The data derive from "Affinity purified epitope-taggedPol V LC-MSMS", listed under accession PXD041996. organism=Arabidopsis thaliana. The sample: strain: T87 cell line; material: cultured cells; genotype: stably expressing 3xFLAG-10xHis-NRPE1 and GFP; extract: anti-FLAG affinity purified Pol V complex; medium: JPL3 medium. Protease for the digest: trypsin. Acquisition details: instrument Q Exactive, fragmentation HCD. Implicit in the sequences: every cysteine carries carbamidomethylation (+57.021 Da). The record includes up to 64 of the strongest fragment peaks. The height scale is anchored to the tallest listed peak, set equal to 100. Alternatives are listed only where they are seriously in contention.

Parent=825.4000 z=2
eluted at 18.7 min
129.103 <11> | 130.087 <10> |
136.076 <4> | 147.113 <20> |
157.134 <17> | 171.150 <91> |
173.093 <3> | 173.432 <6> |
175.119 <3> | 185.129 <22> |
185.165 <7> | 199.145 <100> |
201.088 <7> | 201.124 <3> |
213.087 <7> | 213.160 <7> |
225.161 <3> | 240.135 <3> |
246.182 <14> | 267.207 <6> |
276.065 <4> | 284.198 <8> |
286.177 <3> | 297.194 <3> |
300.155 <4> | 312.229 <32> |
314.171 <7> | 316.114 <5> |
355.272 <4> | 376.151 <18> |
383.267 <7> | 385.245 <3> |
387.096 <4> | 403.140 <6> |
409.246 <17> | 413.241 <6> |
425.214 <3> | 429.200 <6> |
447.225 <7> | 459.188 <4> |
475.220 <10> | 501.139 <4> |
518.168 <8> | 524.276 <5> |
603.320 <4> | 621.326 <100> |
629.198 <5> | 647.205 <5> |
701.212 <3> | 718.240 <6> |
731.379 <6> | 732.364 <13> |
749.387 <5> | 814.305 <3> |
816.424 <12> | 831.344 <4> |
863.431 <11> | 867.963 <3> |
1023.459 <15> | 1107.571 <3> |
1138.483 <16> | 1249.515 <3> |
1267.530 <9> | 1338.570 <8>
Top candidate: VVLAEDCNQPDYVK
Match confidence: very strong
Could also be: none
Modified residues: only the fixed ones
Backbone bonds with an ion: 12 of 13
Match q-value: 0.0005
Precursor neutral mass: 1648.785 Da
Interpreted peaks:
129.103 → y1-H2O
130.087 → y1-NH3
136.076 → immonium Y
147.113 → y1
157.134 → internal-LA-CO
171.150 → a2
173.093 → internal-AE-CO
185.129 → internal-LA
185.165 → internal-VL-CO
199.145 → b2
201.088 → internal-AE
213.087 → internal-PD
213.160 → internal-VL
246.182 → y2
276.065 → internal-DC
284.198 → internal-VLA
312.229 → b3
314.171 → internal-LAE
316.114 → internal-AED
355.272 → a4
376.151 → internal-PDY
383.267 → b4
403.140 → internal-CNQ
409.246 → y3
413.241 → internal-VLAE
429.200 → internal-LAED
475.220 → internal-PDYV
518.168 → internal-DCNQ
524.276 → y4
603.320 → y5-H2O
621.326 → y5
731.379 → y6-H2O
732.364 → y6-NH3
749.387 → y6
863.431 → y7
1023.459 → y8
1138.483 → y9
1249.515 → y10-H2O
1267.530 → y10
1338.570 → y11